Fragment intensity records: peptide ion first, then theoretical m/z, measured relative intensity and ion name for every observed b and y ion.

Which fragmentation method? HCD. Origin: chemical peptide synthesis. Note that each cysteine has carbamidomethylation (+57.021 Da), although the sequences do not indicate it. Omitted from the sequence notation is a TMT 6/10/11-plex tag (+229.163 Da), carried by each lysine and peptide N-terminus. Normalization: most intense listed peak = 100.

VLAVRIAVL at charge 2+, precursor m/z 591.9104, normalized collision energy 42
132.102 6 y1
231.170 15 y2
329.239 56 b1
384.768 72 b5^2
441.310 16 b6^2
442.323 37 b2
476.829 28 b7^2
513.360 100 b3
526.363 13 b8^2
571.393 9 y5
612.428 38 b4
670.461 8 y6
741.498 36 y7
768.529 3 b5
854.582 56 y8

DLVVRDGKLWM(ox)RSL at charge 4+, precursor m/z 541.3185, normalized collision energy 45
132.102 13 y1
219.134 11 y2
345.197 77 b1
375.235 10 y3
406.763 11 b5^2
447.947 6 b8^3
458.281 100 b2
464.277 25 b6^2
485.641 29 b9^3
492.787 10 b7^2
547.668 37 b10^3
557.350 80 b3
568.998 5 y12^3
618.360 7 y8^2
648.713 25 b12^3
656.418 16 b4
894.516 5 b11^2
984.568 4 b7

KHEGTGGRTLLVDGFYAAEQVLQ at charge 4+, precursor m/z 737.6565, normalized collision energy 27
147.076 35 y1
260.160 37 y2
359.229 3 y3
487.287 1 y4
608.356 4 b13^3
616.330 7 y5
676.386 13 b15^3
730.741 25 b16^3
748.441 1 b10^2
754.420 57 b17^3
778.099 57 b18^3
821.113 49 b19^3
863.799 100 b20^3
896.822 36 b21^3
912.031 5 b13^2
934.517 5 b22^3
1014.076 1 b15^2
1095.607 3 b16^2
1131.126 3 b17^2
1166.644 3 b18^2
1231.166 3 b19^2
1295.195 4 b20^2

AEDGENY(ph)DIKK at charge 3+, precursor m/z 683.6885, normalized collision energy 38
301.207 16 b1
367.270 10 y2^2
376.276 35 y1
423.812 100 y3^2
430.250 16 b2
481.326 9 y4^2
545.277 60 b3
602.298 4 b4
602.841 6 y5^2
659.862 12 y6^2
731.341 13 b5
733.534 5 y2
752.894 52 y8^2
810.408 7 y9^2
837.395 10 b10^2
845.384 7 b6
846.618 2 y3
874.929 4 y10^2
961.645 3 y4
1203.440 18 b8
1316.525 3 b9

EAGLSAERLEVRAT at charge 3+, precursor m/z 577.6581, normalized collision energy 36
120.066 24 y1
191.103 12 y2
344.703 6 y6^2
347.204 11 y3
359.213 31 b1
422.754 36 y7^2
430.250 17 b2
446.272 89 y4
487.271 76 b3
522.288 36 b8^2
522.793 34 y9^2
566.309 5 y10^2
575.315 35 y5
600.355 67 b4
643.351 100 b10^2
651.362 6 y12^2
686.881 27 y13^2
687.387 83 b5
688.399 67 y6
692.885 33 b11^2
758.425 39 b6
887.467 17 b7

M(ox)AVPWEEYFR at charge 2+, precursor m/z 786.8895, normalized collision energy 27
175.119 49 y1
322.187 5 y2
377.206 36 b1
448.243 34 b2
485.251 42 y3
547.311 100 b3
614.293 35 y4
743.336 4 y5
830.443 4 b5
929.415 3 y6
959.486 9 b6
1026.468 73 y7
1088.528 13 b7
1125.536 10 y8
1196.573 21 y9
1251.592 4 b8
1398.660 4 b9

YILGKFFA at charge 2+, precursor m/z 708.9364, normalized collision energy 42
393.234 100 b1
506.318 58 b2
517.344 12 b5^2
590.878 8 b6^2
619.402 26 b3
676.423 16 b4
741.450 9 y4
798.471 24 y5
911.555 18 y6
1024.639 12 y7

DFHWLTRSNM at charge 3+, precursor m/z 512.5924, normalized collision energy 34
150.058 6 y1
315.166 38 b3^2
345.197 70 b1
351.133 2 y3
408.206 26 b4^2
464.748 8 b5^2
492.266 100 b2
507.234 8 y4
515.271 2 b6^2
522.756 5 y8^2
608.282 62 y5
629.324 99 b3
693.859 7 b9^2
721.366 96 y6
815.404 2 b4
907.445 56 y7

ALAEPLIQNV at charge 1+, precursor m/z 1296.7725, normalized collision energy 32
232.129 2 y2
301.207 18 b1
360.188 4 y3
414.291 30 b2
473.272 2 y4
485.328 38 b3
614.371 100 b4
683.409 15 y6
711.424 20 b5
824.508 47 b6
937.592 30 b7
1065.651 10 b8
1179.693 5 b9

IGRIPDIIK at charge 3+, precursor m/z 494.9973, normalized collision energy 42
278.692 52 b3^2
343.254 19 b1
376.276 100 y1
400.276 12 b2
407.765 4 y5^2
441.274 92 b6^2
489.360 56 y2
497.816 8 b7^2
554.358 5 b8^2
570.869 6 y8^2
602.444 42 y3
717.471 21 y4
814.524 23 y5
881.541 14 b6
994.625 4 b7

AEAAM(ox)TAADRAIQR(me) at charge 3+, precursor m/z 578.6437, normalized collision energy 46
189.135 100 y1
301.207 33 b1
317.193 16 y2
329.211 74 y5^2
386.725 4 y6^2
422.243 4 y7^2
430.250 75 b2
430.277 15 y3
457.762 78 y8^2
501.287 100 b3
501.314 38 y4
508.286 14 y9^2
572.324 100 b4
657.415 3 y5
719.360 3 b5

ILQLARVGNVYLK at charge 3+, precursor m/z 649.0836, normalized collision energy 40
343.254 74 b1
376.276 100 y1
456.338 43 b2
462.813 22 b6^2
489.360 66 y2
512.347 3 b7^2
540.858 4 b8^2
584.397 78 b3
589.366 7 y8^2
597.880 28 b9^2
624.885 9 y9^2
647.414 16 b10^2
652.423 78 y3
681.427 12 y10^2
697.481 47 b4
728.945 27 b11^2
745.456 23 y11^2
751.492 22 y4
768.518 28 b5
801.998 62 y12^2
865.534 9 y5
922.556 34 y6
924.619 5 b6
1021.624 22 y7
1177.725 11 y8
1194.752 4 b9
1248.763 4 y9
1293.820 4 b10
1456.884 4 b11
1569.968 3 b12
1602.989 1 y12